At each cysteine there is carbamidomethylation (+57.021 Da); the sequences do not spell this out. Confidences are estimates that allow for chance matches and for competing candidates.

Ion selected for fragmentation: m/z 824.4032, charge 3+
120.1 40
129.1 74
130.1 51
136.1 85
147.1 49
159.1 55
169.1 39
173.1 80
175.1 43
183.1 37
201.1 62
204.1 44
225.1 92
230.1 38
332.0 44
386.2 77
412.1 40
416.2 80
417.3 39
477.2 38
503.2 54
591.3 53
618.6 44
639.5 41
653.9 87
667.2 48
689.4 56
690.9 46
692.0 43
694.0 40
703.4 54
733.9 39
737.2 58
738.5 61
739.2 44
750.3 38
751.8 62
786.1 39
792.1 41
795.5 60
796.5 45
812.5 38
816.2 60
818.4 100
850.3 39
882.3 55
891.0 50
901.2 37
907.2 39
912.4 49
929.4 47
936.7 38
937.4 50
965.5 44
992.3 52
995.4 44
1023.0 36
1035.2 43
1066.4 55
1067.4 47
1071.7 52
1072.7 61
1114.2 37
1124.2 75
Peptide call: SHHDSKPYGPEAVALDFSFPAAK
Probability: 90%
Mods: none
Error: -1.6 ppm
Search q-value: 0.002
Protein's organism: Drosophila melanogaster
Measured neutral mass: 2470.188 Da
What each peak is: {"120.1": "Imm-F", "136.1": "Imm-Y", "147.1": "y(1)", "225.1": "b(2)", "386.2": "y(4)", "477.2": "b(4)", "618.6": "y(12)++ or b(11)++", "653.9": "b(12)++", "703.4": "b(13)++", "795.5": "b(15)++ or y(22)+++", "818.4": "p-H2O+++", "882.3": "y(8)", "995.4": "y(9)", "1066.4": "y(10)", "1067.4": "y(10) M+1", "1124.2": "y(21)++"}

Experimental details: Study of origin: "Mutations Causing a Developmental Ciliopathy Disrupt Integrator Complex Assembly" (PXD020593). Organisms in this study: Drosophila melanogaster and Homo sapiens. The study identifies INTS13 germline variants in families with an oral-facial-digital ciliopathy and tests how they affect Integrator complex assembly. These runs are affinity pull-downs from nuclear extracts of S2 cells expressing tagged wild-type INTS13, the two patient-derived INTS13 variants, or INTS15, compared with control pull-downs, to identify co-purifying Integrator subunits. Proteins were subjected to digestion with trypsin. The data come from Orbitrap Fusion. Fragment masses are of low resolution, good to about 0.5 m/z.